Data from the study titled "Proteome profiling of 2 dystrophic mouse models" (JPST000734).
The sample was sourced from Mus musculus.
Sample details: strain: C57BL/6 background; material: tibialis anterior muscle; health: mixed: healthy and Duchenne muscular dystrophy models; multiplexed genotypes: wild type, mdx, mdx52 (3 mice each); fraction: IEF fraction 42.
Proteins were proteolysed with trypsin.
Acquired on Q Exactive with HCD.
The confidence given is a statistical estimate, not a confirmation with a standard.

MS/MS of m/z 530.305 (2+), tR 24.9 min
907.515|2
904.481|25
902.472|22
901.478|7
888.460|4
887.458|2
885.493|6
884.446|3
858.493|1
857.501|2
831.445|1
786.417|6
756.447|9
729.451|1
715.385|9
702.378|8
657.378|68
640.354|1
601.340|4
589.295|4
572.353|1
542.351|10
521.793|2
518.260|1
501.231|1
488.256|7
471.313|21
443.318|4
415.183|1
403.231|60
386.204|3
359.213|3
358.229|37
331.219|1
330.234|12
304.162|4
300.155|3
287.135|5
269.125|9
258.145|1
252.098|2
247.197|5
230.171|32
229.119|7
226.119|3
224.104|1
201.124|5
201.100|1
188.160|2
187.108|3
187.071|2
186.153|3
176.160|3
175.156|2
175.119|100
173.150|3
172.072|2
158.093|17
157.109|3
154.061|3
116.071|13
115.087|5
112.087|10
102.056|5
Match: [TMT6plex]-QIADVER [high, 99%]
Chemical formula: C42[13C]4H79N12[15N]O15 | Theoretical neutral mass: 1058.5923 Da | Bond coverage: 6 of 6 | Source protein: Protein diaphanous homolog 1 (Diaph1, O08808) | Location: 1048-1054 | Organism: Mus musculus | Observed mass: 1058.595 Da | Stretches of unproven order: none
Annotated peaks:
907.515|2 (n/a)
904.481|25 (n/a)
902.472|22 (n/a)
901.478|7 (n/a)
888.460|4 (n/a)
887.458|2 (n/a)
885.493|6 (b6)
884.446|3 (n/a)
858.493|1 (n/a)
857.501|2 (n/a)
831.445|1 (n/a)
786.417|6 (n/a)
756.447|9 (b5)
729.451|1 (n/a)
715.385|9 (n/a)
702.378|8 (y6)
657.378|68 (b4)
640.354|1 (b4-NH3)
601.340|4 (n/a)
589.295|4 (y5)
572.353|1 (n/a)
542.351|10 (b3)
521.793|2 (prec-NH3²⁺)
518.260|1 (y4)
501.231|1 (y4-NH3)
488.256|7 (n/a)
471.313|21 (b2)
443.318|4 (a2)
415.183|1 (int ADVE)
403.231|60 (y3)
386.204|3 (y3-NH3)
359.213|3 (n/a)
358.229|37 (b1)
331.219|1 (n/a)
330.234|12 (a1)
304.162|4 (y2)
300.155|3 (int IAD)
287.135|5 (y2-NH3)
269.125|9 (n/a)
258.145|1 (n/a)
252.098|2 (n/a)
247.197|5 (n/a)
230.171|32 (whole tag)
229.119|7 (int VE)
226.119|3 (n/a)
224.104|1 (n/a)
201.124|5 (int VE-CO)
201.100|1 (n/a)
188.160|2 (n/a)
187.108|3 (n/a)
187.071|2 (int AD)
186.153|3 (n/a)
176.160|3 (n/a)
175.156|2 (n/a)
175.119|100 (y1)
173.150|3 (n/a)
172.072|2 (n/a)
158.093|17 (y1-NH3)
157.109|3 (y1-H2O)
154.061|3 (n/a)
116.071|13 (n/a)
115.087|5 (n/a)
112.087|10 (Imm-R-NH3)
102.056|5 (Imm-E)